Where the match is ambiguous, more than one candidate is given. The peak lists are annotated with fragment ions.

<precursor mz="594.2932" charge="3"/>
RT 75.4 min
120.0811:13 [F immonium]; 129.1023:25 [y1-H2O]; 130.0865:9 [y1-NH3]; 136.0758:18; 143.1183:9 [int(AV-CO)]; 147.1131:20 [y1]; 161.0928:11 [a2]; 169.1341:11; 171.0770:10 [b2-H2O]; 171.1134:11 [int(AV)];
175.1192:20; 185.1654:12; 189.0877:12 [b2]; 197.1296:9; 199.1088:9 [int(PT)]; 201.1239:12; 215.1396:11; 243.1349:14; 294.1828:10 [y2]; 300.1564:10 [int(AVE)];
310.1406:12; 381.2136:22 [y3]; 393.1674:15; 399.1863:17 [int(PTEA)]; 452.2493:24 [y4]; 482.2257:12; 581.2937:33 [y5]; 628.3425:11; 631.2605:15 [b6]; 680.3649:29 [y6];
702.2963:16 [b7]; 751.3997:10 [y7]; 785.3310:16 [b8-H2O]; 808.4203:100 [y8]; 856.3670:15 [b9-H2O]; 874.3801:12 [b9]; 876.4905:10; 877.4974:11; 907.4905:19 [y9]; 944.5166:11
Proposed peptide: TSDPTEATAVGAVEASFK [confident, 99%]
Modified residues: none
Elemental formula: C76H121N19O30
Monoisotopic mass: 1779.8527 Da
Bonds covered: 12 of 17
Protein match: Pyruvate kinase PKM (PKM, P14618)
Taxon: Homo sapiens
Residues whose order the peaks leave open: T1-S2, D3-E6, T8-A9

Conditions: Sample organism: Homo sapiens. Sample conditions: clinical group: histologically normal; time: adult; material: gallbladder; extract: basic reversed-phase peptide fractionation; method: basic reversed-phase fractionation, LTQ Orbitrap Elite; fraction: 02. How were the ions fragmented? By HCD.